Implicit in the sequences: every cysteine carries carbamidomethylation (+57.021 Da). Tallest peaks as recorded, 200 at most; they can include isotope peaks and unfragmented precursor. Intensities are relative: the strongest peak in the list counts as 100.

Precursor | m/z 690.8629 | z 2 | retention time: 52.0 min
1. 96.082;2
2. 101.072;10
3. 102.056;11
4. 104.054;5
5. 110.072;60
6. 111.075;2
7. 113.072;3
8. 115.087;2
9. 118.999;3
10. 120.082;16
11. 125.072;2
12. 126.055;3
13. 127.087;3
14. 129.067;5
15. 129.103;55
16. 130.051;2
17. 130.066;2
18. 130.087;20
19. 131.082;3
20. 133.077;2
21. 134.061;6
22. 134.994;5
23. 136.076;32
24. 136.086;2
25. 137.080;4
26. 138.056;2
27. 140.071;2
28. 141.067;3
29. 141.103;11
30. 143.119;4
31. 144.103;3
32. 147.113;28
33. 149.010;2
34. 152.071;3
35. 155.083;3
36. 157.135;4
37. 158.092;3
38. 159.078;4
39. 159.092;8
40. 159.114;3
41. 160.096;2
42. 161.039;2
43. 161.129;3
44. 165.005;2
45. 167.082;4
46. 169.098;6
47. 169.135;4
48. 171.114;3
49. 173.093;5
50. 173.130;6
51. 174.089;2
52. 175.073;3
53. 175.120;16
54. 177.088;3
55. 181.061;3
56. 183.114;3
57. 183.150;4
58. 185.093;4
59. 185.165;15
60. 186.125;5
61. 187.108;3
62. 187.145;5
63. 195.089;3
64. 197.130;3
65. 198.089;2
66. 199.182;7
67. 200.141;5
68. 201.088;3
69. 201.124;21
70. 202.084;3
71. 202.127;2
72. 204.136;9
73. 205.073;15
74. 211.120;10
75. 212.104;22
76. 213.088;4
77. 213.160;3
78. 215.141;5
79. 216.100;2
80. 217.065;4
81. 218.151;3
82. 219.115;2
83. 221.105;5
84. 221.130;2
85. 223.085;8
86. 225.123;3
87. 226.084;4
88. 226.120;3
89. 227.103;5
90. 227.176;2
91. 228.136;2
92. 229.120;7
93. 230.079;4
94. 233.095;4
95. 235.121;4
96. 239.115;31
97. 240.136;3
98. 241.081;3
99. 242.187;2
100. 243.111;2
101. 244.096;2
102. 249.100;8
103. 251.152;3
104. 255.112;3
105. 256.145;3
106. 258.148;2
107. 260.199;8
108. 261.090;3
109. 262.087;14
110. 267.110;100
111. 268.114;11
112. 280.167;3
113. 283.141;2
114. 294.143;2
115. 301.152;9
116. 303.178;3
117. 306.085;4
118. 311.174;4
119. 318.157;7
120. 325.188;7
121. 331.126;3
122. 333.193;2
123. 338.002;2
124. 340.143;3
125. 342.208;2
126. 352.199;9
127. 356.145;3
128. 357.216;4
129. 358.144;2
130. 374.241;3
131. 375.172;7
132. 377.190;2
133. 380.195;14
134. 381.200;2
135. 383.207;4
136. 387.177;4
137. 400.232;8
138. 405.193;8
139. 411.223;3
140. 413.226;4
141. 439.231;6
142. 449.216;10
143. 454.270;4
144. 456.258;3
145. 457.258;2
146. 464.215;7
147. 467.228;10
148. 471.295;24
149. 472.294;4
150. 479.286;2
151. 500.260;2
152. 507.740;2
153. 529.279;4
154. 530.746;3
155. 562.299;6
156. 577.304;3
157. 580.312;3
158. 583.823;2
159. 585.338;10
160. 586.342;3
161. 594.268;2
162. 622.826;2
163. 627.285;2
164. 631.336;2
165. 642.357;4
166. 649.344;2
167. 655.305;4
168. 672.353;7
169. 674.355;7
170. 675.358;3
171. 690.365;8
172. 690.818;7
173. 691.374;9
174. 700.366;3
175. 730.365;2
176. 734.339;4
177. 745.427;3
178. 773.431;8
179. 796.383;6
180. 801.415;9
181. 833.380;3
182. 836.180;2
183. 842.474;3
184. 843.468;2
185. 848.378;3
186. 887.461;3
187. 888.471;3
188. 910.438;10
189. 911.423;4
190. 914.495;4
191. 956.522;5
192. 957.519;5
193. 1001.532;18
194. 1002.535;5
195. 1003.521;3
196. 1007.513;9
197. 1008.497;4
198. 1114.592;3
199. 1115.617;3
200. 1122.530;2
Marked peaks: a1 at 102.056, imm. H at 110.072, imm. H isotope at 111.075, y1-H2O at 129.103, b1 at 130.051, y1-NH3 at 130.087, y1 at 147.113, int. LS-CO at 173.130, int. LS-H2O at 183.114, int. LT-CO at 187.145, int. LT-H2O at 197.130, int. NI-CO at 200.141, int. LS at 201.124, int. DN-CO at 202.084, int. LS isotope at 202.127, int. NP at 212.104, int. LT at 215.141, int. NI at 228.136, int. DN at 230.079, a2 at 239.115, y2-H2O at 242.187, b2-H2O at 249.100, int. HL at 251.152, y2 at 260.199, b2 at 267.110, b2 isotope at 268.114, int. PNI at 325.188, int. TDN at 331.126, a3 at 352.199, y3-NH3 at 357.216, y3 at 374.241, b3 at 380.195, b3 isotope at 381.200, a4 at 439.231, b4-H2O at 449.216, y4-NH3 at 454.270, b4 at 467.228, y4 at 471.295, y4 isotope at 472.294, b5-H2O at 562.299, b5 at 580.312, y5 at 585.338, y5 isotope at 586.342, y6 at 700.366, b7 at 796.383, y7 at 801.415, b8 at 910.438, y8 at 914.495, y9 at 1001.532, y9 isotope at 1002.535
Top hit: (+27.99)-THLSLTDNPNIK
Estimated confidence: good
Mods: formylation on the N-terminus
Elemental formula: C59H97N17O21
Monoisotopic mass: 1379.7045 Da
Explained intensity: 48%
Bond coverage: 11 of 11
Protein's organism: Kuenenia stuttgartiensis

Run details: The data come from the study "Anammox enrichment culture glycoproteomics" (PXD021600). The study's record names Candidatus Kuenenia stuttgartensis and Candidatus Brocadia sapporoensis. The enzyme used for digestion was trypsin. Recorded with HCD fragmentation (instrument: Q Exactive).